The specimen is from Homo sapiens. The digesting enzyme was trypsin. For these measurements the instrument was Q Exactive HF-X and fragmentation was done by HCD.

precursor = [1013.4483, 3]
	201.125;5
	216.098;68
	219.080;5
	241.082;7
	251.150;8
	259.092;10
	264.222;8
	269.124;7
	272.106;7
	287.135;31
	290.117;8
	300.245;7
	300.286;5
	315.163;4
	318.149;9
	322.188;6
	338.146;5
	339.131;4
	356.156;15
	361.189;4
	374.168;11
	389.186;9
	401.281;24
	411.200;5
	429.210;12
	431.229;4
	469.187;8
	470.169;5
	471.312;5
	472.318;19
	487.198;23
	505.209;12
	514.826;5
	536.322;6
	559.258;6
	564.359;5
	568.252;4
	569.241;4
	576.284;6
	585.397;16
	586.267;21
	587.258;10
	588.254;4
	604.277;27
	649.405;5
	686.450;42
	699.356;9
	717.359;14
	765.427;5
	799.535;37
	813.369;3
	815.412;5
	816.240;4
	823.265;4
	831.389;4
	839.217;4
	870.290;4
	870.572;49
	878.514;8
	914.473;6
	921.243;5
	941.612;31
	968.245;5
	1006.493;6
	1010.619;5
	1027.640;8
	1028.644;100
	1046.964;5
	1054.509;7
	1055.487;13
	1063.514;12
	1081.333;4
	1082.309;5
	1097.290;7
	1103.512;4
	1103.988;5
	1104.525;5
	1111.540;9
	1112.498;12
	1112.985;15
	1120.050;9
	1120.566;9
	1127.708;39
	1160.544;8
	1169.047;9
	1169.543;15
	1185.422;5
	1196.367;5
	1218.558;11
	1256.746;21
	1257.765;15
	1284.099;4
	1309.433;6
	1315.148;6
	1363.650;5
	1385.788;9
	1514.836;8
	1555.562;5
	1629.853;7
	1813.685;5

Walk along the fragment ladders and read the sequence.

For precursor m/z 1013.4483 and charge 3+: neutral mass 3037.323 Da.

In the y series, reading runs from the C-terminus and begins at water plus a proton (19.018):
y(n) 264.222: +245.204 = residues left unassigned
y(n) 401.281: +137.059 = H
y(n) 472.318: +71.037 = A
y(n) 585.397: +113.079 = L/I
y(n) 686.450: +101.053 = T
y(n) 799.535: +113.085 = L/I
y(n) 870.572: +71.037 = A
y(n) 941.612: +71.040 = A
y(n) 1028.644: +87.032 = S
y(n) 1127.708: +99.064 = V
y(n) 1256.746: +129.038 = E
y(n) 1385.788: +129.042 = E
y(n) 1514.836: +129.048 = E
y(n) 1629.853: +115.017 = D
How far from the last y ion to MH+? 1408.48 = residues left unassigned

From a start of one proton (1.007), the b ions read from the N-terminal end:
b2 216.098: +215.091 = a gap consistent with N + T, or Q + S
b3 287.135: +71.037 = A
b4 374.168: +87.033 = S
b5 505.209: +131.041 = M
b6 604.277: +99.068 = V
b7 717.359: +113.082 = L/I

b 717.359 plus y 1629.853 differs from the neutral mass plus two protons by 692.13 = residues left unassigned

Combined: (215.091 Da)ASMVL(692.13 Da)DEEEVSAALTLAH(245.204 Da). These steps give only the mass of each gap. Any L could be I.

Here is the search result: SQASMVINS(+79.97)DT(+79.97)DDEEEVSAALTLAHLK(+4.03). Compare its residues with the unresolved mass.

215.091 = SQ (calculated 215.091)
692.13 = NS(+79.97)DT(+79.97)D (calculated 692.109)
245.204 = LK(+4.03) (calculated 245.204)
Total: 3037.318 Da calculated, 3037.323 Da from the precursor.

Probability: 99%
Peaks accounted for:
m/z 216.098: b(2)
m/z 219.080: internal SM
m/z 241.082: internal EE-H2O
m/z 251.150: internal HL
m/z 259.092: internal EE
m/z 264.222: y(2)
m/z 269.124: b(3)-H2O
m/z 272.106: internal ASM-H2O
m/z 287.135: b(3)
m/z 290.117: internal ASM
m/z 318.149: internal SMV
m/z 322.188: internal LAH
m/z 356.156: b(4)-H2O
m/z 374.168: b(4)
m/z 389.186: internal ASMV
m/z 401.281: y(3)
m/z 471.312: y(9)++
m/z 472.318: y(4)
m/z 487.198: b(5)-H2O
m/z 505.209: b(5)
m/z 514.826: y(10)++
m/z 564.359: y(11)++
m/z 576.284: a(6)
m/z 585.397: y(5)
m/z 586.267: b(6)-H2O
m/z 587.258: b(6)-NH3
m/z 604.277: b(6)
m/z 686.450: y(6)
m/z 699.356: b(7)-H2O
m/z 717.359: b(7)
m/z 799.535: y(7)
m/z 870.572: y(8)
m/z 914.473: y(17)-H3PO4++
m/z 941.612: y(9)
m/z 1010.619: y(10)-H2O
m/z 1028.644: y(10)
m/z 1055.487: y(19)-H3PO4++
m/z 1112.498: y(20)-H3PO4++
m/z 1127.708: y(11)
m/z 1169.047: y(21)-H3PO4++
m/z 1169.543: y(21)-H3PO4++ M+1
m/z 1256.746: y(12)
m/z 1284.099: y(23)-H3PO4++
m/z 1385.788: y(13)
m/z 1514.836: y(14)
m/z 1555.562: b(14)-H3PO4
m/z 1629.853: y(15)